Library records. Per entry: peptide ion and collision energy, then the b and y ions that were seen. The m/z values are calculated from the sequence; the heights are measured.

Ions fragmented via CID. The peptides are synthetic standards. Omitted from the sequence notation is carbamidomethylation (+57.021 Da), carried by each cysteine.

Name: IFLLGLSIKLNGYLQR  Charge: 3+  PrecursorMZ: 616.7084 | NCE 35
261.160	150	b2
303.178	20	y2
374.244	190	b3
375.698	40	y6^2
416.262	50	y3
487.328	120	b4
493.326	20	b9^2
496.288	60	y8^2
544.349	80	b5
549.868	30	b10^2
552.830	150	y9^2
579.325	80	y4
596.346	250	y10^2
606.889	150	b11^2
635.400	20	b12^2
636.346	70	y5
652.888	110	y11^2
657.433	100	b6
681.399	949	y12^2
716.932	20	b13^2
737.941	470	y13^2
744.465	50	b7
750.389	50	y6
773.474	40	b14^2
794.483	999	y14^2
837.503	30	b15^2
857.549	20	b8
863.473	30	y7
868.017	170	y15^2
985.644	20	b9
1098.729	20	b10

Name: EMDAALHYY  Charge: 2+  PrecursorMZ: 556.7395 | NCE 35
182.081	90	y1
261.090	270	b2
345.145	140	y2
376.117	30	b3
426.698	90	y7^2
447.154	10	b4
466.203	160	b8^2
482.203	729	y3
492.218	10	y8^2
518.192	50	b5
595.287	999	y4
631.276	50	b6
666.325	969	y5
737.362	120	y6
768.334	40	b7
852.389	470	y7
931.398	50	b8

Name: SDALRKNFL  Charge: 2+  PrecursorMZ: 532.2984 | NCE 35
203.066	60	b2
274.103	70	b3
279.170	80	y2
336.195	10	b6^2
387.187	20	b4
393.213	100	y3
395.750	30	y6^2
431.269	999	y7^2
466.751	260	b8^2
488.782	70	y8^2
521.308	40	y4
543.289	50	b5
671.383	150	b6
677.409	70	y5
785.426	90	b7
790.493	50	y6
861.531	40	y7

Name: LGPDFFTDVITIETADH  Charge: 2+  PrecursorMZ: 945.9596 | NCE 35
342.141	23	y3
383.193	68	b4
443.188	159	y4
530.261	159	b5
572.231	454	y5
607.799	45	y11^2
677.329	182	b6
685.315	227	y6
778.377	91	b7
786.363	999	y7
812.380	500	y14^2
860.907	999	y15^2
889.418	318	y16^2
893.404	272	b8
899.447	885	y8
992.472	318	b9
998.515	431	y9
1105.556	431	b10
1113.542	477	y10
1206.604	136	b11
1214.590	931	y11
1319.688	114	b12
1361.658	749	y12
1448.731	45	b13
1508.727	204	y13
1623.754	23	y14
1735.843	114	b16

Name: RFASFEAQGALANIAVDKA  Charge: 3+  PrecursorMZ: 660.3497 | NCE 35
333.177	61	y3
405.201	41	b7^2
432.245	82	y4
469.230	61	b8^2
497.741	82	b9^2
503.282	61	y5
533.259	265	b10^2
585.828	20	y12^2
589.801	245	b11^2
609.314	41	b5
616.366	82	y6
621.346	61	y13^2
625.320	754	b12^2
682.341	61	b13^2
730.409	102	y7
738.883	326	b14^2
759.402	41	y15^2
774.402	428	b15^2
801.446	82	y8
802.918	143	y16^2
809.394	61	b7
823.936	999	b16^2
838.436	20	y17^2
881.450	999	b17^2
914.531	82	y9
937.453	41	b8
945.497	102	b18^2
1065.511	41	b10

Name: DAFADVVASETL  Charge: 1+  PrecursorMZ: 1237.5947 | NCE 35
405.177	20	b4
520.204	10	b5
619.272	120	b6
718.341	300	b7
789.378	350	b8
876.410	190	b9
904.462	10	y9
1005.452	310	b10
1051.531	20	y10
1106.500	999	b11
1122.568	10	y11

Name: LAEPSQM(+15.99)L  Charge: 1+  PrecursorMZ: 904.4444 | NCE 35
279.137	10	y2
407.196	20	y3
494.228	30	y4
591.281	999	y5
626.314	100	b6
720.323	110	y6
773.350	150	b7